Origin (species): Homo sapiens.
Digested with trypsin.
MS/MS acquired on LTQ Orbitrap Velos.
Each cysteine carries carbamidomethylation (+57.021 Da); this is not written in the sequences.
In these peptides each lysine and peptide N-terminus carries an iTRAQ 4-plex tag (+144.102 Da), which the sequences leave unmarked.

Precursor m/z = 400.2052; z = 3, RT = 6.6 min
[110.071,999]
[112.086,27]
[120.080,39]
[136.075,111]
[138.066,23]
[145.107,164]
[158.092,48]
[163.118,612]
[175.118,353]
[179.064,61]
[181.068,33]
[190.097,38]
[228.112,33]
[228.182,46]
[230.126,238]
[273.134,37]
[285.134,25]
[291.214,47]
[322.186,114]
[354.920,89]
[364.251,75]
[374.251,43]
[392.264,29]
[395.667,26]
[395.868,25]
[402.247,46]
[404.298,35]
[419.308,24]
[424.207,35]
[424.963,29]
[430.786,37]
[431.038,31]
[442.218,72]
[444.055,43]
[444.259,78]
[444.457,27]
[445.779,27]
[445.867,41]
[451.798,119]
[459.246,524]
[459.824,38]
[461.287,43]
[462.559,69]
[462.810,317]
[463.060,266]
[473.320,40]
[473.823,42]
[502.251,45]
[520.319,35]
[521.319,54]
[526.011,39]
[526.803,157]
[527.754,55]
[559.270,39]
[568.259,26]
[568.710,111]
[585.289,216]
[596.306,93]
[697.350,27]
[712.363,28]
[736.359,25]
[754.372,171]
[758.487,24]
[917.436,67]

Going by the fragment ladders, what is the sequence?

Neutral precursor mass: 1197.594 Da, from m/z 400.2052 at charge 3+.

y series (read from the C-terminus; start 19.018, water plus a proton):
y1 175.118: +156.100 = R
y2 322.186: +147.068 = F
y3 459.246: +137.060 = H
y4 596.306: +137.060 = H
y5 697.350: +101.044 = T
y6 754.372: +57.022 = G
y7 917.436: +163.064 = Y
Gap between the last y ion and the whole peptide (MH+): 281.17 = H with the terminal +144.10

We match the spectrum to HYGTHHFR, calculated mass 1197.591 Da.

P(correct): 99%
Peaks accounted for: 110.071 (imm(H)), 459.246 (y3), 175.118 (y1), 230.126 (y3 2+), 585.289 (b4-H2O), 754.372 (y6), 145.107 (whole tag), 322.186 (y2), 136.075 (imm(Y)), 596.306 (y4), 442.218 (y3-NH3), 917.436 (y7), 158.092 (y1-NH3), 502.251 (b3), 120.080 (imm(F)), 112.086 (imm(R-NH3)), 697.350 (y5), 285.134 (int. HF), 736.359 (y6-H2O)